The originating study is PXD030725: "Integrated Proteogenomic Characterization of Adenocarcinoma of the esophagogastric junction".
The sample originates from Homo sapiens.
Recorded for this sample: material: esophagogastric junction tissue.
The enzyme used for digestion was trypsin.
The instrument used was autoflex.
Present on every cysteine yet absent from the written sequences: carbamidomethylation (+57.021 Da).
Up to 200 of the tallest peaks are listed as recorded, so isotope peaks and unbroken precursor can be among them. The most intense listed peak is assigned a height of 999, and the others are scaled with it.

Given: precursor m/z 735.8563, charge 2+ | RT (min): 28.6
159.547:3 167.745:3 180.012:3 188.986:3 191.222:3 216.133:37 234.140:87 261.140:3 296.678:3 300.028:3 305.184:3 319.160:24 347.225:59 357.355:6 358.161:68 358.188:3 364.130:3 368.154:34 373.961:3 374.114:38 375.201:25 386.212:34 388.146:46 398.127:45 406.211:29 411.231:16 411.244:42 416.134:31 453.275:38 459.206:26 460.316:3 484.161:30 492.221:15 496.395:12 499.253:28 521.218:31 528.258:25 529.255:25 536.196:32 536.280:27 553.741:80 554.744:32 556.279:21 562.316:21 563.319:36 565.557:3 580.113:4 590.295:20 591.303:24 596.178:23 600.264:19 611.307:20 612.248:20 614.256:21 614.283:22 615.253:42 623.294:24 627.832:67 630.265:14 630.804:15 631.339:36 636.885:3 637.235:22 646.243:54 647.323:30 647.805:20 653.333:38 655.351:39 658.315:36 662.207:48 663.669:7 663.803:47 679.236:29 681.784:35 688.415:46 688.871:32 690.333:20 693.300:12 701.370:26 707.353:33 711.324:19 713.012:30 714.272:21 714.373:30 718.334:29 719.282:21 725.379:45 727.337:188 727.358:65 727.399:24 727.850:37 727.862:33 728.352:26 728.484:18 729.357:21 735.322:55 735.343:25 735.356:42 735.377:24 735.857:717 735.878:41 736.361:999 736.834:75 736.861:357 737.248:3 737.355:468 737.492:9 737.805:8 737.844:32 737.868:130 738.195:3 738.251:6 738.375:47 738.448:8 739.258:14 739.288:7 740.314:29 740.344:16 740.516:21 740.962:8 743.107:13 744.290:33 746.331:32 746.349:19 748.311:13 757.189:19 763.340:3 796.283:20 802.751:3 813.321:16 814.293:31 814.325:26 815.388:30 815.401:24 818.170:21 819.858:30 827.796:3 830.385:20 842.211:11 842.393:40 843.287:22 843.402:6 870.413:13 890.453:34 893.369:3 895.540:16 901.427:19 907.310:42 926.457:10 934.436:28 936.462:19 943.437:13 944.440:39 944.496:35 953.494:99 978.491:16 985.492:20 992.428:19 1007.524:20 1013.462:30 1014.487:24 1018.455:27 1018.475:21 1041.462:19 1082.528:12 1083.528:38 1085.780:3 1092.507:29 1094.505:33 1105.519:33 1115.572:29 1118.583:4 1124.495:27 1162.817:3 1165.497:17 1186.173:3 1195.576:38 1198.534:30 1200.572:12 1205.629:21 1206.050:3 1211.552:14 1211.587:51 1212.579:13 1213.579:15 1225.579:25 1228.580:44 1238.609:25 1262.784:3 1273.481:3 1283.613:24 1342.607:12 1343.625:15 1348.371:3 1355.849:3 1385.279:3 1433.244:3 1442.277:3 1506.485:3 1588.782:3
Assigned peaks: 234.140 y2, 347.225 y3, 562.316 y5, 725.379 y6, 953.494 y8, 1082.528 y9, 1211.587 y10, 1342.607 y11, 746.331 b6, 1124.495 b9, 216.133 y2-18, 936.462 y8-17, 615.253 b5-18, 992.428 b8-18, 553.741 b9-18^2, 727.358 precursor-17^2, 735.857 precursor^2, 727.862 precursor-17^2 13C, 736.361 precursor^2 13C, 736.861 precursor^2 13C2
Match: KMEEDIYTNLSK [fairly confident, 90%]
Chemical formula: C63H103N15O23S | Calculated mass: 1469.7072 Da | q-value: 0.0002 | Protein: Nesprin-2 (SYNE2, Q8WXH0) | Position in protein: 3366-3377 | Taxon: Homo sapiens | Residues the ladder does not order: D5-I6, T8-N9, S11-K12